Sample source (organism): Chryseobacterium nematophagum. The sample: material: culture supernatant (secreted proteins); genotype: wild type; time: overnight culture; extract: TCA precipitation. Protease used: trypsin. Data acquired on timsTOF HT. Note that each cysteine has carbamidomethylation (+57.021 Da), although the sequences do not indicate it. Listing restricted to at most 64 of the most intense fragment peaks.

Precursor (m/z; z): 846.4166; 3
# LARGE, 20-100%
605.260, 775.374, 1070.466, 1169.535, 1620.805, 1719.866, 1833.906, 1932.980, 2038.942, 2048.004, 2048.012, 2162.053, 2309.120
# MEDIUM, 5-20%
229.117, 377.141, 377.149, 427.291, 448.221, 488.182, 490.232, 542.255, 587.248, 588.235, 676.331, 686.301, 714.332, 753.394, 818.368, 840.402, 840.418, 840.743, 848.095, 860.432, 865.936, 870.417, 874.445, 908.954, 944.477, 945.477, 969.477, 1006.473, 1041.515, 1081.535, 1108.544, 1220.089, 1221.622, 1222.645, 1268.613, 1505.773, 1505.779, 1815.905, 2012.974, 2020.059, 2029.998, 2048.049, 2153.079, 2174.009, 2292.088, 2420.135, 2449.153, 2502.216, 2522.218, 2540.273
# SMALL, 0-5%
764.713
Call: VEFNDVNVDNGILYAVGGDKN[Deamidated]GAR
Conf.: 90%
Mods: deamidation on N21
Mass error: +3.4 ppm
Matched intensity: 62%
Bonds covered: 14 of 23
Observed mass: 2536.228 Da
Interpreted peaks: 775.374 [y(8)+], 874.445 [y(9)+], 945.477 [y(10)+], 1108.544 [y(11)+], 1221.622 [y(12)+], 1505.773 [y(15)+], 753.394 [y(15)++], 1620.805 [y(16)+], 1719.866 [y(17)+], 860.432 [y(17)++], 1833.906 [y(18)+], 1932.980 [y(19)+], 2048.004 [y(20)+], 2162.053 [y(21)+], 1081.535 [y(21)++], 2309.120 [y(22)+], 229.117 [b(2)+], 490.232 [b(4)+], 605.260 [b(5)+], 818.368 [b(7)+], 2292.088 [b(22)+], 1815.905 [y(18)-H2O+], 908.954 [y(18)-NH3++], 2029.998 [y(20)-H2O+], 2420.135 [y(23)-H2O+], 587.248 [b(5)-H2O+], 588.235 [b(5)-NH3+], 840.418 [precursor-H2O+++], 840.743 [precursor-NH3+++], 377.149 [internal FND]